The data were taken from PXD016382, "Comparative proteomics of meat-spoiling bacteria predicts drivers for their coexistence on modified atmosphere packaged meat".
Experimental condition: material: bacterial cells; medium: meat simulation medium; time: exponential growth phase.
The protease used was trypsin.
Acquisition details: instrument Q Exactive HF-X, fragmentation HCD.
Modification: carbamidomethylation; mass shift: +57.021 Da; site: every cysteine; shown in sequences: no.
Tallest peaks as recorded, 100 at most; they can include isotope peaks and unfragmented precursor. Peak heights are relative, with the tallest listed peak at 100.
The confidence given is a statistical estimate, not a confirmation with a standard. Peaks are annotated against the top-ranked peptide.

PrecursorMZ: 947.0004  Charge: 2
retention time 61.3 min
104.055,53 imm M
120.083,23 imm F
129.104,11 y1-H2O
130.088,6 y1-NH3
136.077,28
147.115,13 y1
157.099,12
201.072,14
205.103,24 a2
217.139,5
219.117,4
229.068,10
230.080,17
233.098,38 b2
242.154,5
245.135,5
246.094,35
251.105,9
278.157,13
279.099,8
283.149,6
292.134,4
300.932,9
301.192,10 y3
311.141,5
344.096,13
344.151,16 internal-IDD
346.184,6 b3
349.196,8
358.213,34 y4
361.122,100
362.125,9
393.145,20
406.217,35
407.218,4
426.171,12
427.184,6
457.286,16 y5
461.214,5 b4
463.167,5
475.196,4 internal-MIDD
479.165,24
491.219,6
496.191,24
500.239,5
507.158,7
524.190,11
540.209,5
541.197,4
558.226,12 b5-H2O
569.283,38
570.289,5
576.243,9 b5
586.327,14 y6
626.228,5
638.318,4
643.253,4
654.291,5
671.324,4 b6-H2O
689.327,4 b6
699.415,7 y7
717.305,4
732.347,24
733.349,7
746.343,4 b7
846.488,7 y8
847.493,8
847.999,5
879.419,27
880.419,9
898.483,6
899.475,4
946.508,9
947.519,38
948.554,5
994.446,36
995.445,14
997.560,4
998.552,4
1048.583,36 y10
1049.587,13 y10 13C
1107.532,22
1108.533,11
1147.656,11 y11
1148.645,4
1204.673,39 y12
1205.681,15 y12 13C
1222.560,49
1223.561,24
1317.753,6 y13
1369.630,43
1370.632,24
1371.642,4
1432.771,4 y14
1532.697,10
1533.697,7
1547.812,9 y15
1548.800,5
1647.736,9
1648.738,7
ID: TMIDDLGVTTFIEVGPGK [almost certain, 99%]
Formula: C84H137N19O28S | Precursor error: +13.8 ppm | Backbone bonds with an ion: 14 of 17 | Protein match: Malonyl CoA-acyl carrier protein transacylase (fabD, A0AAW9K019) | Residues: 260-277 | Protein's organism: Carnobacterium maltaromaticum
Probable second peptide in the scan: MNDYFDLDFYYGAMK (2+, m/z 946.91): 246.09 (b2), 278.16 (y2), 349.20 (y3), 361.12 (b3), 406.22 (y4), 524.19 (b4), 569.28 (y5), 732.35 (y6), 879.42 (y7), 994.45 (y8), 1107.53 (y9), 1222.56 (y10), 1369.63 (y11), 1532.70 (y12), 1647.74 (y13)